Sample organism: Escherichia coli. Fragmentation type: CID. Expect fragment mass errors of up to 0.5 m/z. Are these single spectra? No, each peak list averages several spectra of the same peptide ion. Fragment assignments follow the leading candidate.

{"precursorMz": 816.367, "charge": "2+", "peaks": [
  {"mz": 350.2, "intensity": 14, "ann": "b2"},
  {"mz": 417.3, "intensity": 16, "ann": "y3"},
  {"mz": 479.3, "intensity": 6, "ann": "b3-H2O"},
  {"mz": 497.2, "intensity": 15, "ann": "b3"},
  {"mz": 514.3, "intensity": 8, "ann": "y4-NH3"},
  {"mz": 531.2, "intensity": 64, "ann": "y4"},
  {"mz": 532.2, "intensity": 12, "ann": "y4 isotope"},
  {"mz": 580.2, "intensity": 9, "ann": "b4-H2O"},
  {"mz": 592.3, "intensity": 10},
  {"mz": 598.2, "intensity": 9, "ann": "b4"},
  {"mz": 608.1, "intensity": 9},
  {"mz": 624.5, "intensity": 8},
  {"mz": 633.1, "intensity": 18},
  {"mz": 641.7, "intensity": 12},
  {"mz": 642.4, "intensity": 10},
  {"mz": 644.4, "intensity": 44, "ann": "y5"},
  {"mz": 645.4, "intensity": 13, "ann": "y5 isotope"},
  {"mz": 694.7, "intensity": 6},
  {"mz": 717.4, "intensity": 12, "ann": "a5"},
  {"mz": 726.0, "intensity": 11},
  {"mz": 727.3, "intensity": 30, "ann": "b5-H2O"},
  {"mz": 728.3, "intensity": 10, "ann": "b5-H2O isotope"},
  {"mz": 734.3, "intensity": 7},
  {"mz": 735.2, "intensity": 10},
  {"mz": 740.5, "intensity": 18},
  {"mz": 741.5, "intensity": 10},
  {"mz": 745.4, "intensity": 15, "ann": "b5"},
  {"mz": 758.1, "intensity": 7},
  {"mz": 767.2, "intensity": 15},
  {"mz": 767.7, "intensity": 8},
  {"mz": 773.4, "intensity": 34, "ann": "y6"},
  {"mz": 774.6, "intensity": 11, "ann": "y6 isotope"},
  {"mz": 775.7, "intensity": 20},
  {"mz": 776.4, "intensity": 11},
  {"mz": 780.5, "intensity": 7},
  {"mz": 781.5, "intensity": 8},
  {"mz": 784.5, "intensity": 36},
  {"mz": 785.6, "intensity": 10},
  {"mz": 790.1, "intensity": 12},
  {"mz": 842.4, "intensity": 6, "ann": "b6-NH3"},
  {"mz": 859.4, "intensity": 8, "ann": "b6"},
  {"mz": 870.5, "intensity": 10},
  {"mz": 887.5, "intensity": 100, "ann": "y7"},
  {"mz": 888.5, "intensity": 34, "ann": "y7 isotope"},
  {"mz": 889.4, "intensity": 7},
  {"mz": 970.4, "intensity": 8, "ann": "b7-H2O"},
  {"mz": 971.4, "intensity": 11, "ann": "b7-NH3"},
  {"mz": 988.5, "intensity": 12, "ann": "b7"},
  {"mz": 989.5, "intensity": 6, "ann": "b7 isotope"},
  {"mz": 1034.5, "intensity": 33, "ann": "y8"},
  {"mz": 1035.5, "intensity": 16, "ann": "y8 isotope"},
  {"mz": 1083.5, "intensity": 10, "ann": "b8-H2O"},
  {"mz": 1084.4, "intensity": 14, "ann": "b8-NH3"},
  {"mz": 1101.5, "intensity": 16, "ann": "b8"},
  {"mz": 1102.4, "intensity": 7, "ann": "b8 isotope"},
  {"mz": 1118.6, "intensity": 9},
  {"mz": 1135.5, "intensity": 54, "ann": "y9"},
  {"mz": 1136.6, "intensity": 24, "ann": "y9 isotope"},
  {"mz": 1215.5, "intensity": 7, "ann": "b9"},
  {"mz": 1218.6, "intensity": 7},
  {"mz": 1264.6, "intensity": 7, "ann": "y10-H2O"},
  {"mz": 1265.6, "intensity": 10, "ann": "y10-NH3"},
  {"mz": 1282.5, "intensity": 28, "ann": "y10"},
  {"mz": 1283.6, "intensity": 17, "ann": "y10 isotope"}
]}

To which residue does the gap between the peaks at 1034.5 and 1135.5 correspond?
The match is threonine (T): gap 101.0, residue mass 101.0.

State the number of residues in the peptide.
A total of 12 residues.

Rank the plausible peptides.
YWM[Oxidation]TFNEINNQR
Estimated confidence: firm
Other possibilities: none